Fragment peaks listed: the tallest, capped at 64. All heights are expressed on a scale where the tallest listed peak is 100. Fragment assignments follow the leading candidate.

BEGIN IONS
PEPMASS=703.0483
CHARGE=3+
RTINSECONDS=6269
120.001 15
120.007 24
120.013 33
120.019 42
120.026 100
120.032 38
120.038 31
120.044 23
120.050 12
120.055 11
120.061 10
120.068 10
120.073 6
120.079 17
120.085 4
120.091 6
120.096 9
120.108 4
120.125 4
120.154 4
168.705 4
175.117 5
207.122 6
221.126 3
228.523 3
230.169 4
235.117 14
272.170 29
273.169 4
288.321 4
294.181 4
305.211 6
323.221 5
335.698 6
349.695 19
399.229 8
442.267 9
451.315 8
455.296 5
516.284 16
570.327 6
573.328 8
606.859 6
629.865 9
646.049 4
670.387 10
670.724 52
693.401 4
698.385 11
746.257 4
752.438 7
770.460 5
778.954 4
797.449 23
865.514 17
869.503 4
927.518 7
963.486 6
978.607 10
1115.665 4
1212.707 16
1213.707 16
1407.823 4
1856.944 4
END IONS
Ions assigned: 175.117: y1 | 272.170: y2 | 963.486: y8 | 442.267: b1 | 570.327: b2 | 698.385: b3 | 349.695: b3²⁺ | 797.449: b4 | 399.229: b4²⁺ | 516.284: b6²⁺ | 693.401: b9²⁺ | 752.438: y7-H3PO4 | 865.514: y8-H3PO4 | 978.607: y9-H3PO4 | 1115.665: y10-H3PO4 | 1212.707: y11-H3PO4 | 606.859: y11-H3PO4²⁺ | 869.503: b13-H3PO4²⁺ | 670.387: prec-H3PO4³⁺ | 305.211: intact tag | 1213.707: y11-H3PO4 isotope
Match: (+304.21)-HQQVPHILQGLLS(+79.97)PR, 99%
Mods: a TMTpro tag on the N-terminus and phosphorylation on S13; Formula: C85[13C]7H153N26[15N]2O26P; Calculated monoisotopic mass: 2106.1424 Da; Cleavages seen: 9 of 14; Precursor neutral mass: 2106.123 Da

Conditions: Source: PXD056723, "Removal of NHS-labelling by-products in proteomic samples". Species listed for the study: Homo sapiens and Bos taurus. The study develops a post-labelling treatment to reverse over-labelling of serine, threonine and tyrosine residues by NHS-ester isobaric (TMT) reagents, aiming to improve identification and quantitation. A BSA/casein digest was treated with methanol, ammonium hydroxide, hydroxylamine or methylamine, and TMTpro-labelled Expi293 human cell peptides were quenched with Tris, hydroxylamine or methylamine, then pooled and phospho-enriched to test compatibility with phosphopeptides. Recorded for this sample: strain: Expi293; material: cell line tryptic peptides; treatment: pooled quench conditions; extract: phosphopeptide enriched (Zr IMAC); pooled channels: Tris, hydroxylamine, methylamine quench. Proteins were digested with trypsin. Measured on Orbitrap Ascend (HCD).